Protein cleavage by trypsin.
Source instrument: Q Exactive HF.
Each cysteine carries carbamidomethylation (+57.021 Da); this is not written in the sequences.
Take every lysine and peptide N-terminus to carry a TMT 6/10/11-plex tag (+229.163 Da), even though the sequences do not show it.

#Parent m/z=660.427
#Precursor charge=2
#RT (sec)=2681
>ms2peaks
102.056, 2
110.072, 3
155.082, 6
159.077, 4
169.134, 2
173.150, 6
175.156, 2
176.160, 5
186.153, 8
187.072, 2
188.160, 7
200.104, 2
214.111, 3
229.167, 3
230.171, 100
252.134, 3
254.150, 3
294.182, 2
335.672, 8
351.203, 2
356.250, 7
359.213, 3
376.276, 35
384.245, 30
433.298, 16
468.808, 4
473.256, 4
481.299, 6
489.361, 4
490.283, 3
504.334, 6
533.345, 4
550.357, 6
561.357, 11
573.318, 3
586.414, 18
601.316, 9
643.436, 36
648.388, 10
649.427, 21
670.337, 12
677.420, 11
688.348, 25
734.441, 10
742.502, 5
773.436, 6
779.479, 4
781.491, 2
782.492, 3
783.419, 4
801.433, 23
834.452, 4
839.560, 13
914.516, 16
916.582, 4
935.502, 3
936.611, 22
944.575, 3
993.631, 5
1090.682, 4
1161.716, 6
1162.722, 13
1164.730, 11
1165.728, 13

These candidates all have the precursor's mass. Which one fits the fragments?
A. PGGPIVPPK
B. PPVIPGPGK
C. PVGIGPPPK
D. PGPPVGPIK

D.

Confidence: confident, 99%
Ions assigned:
| m/z | ion |
|---|---|
| 230.171 | cleaved tag |
| 643.436 | y4 |
| 376.276 | y1 |
| 384.245 | b2 |
| 936.611 | y7 |
| 649.427 | a5 |
| 586.414 | y3 |
| 839.560 | y6 |
| 677.420 | b5 |
| 734.441 | b6 |
| 356.250 | a2 |
| 481.299 | b3 |
| 993.631 | y8 |
| 742.502 | y5 |
| 489.361 | y2 |
| 916.582 | a8 |
| 468.808 | y7^2+ |
| 252.134 | int GPP |
| 944.575 | b8 |
| 254.150 | int PVG |
| 294.182 | int PPV |
| 351.203 | int GPPV |